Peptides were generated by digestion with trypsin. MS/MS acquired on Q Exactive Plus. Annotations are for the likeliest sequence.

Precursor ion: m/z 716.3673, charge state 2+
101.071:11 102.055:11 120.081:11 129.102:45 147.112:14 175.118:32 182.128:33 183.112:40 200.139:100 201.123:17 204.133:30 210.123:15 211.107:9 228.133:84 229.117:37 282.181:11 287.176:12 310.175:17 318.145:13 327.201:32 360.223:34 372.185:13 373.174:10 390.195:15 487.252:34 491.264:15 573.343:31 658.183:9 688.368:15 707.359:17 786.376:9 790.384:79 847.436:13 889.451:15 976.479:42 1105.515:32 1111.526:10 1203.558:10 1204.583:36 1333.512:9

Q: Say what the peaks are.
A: 101.071 (a1) | 102.055 (imm E) | 129.102 (y1-H2O) | 147.112 (y1) | 200.139 (a2) | 201.123 (internal VE-CO) | 204.133 (y2) | 210.123 (b2-H2O) | 211.107 (b2-NH3) | 228.133 (b2) | 229.117 (internal VE) | 310.175 (b3-NH3) | 327.201 (b3) | 360.223 (y4) | 491.264 (y5) | 707.359 (parent-H2O^2+) | 790.384 (y8) | 889.451 (y9) | 976.479 (y10) | 1105.515 (y11) | 1111.526 (b11-H2O) | 1204.583 (y12)

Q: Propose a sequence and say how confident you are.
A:
- QVVESVGNQMGVGK (confidence 0.99)

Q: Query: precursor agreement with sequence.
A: The calculated m/z equals 716.3667; accordingly, the error equals +0.9 ppm.

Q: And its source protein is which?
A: Serine/threonine-protein kinase RIO2 (Riok2, Q9CQS5), residues 92 to 105.

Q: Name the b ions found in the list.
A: b2 and b3.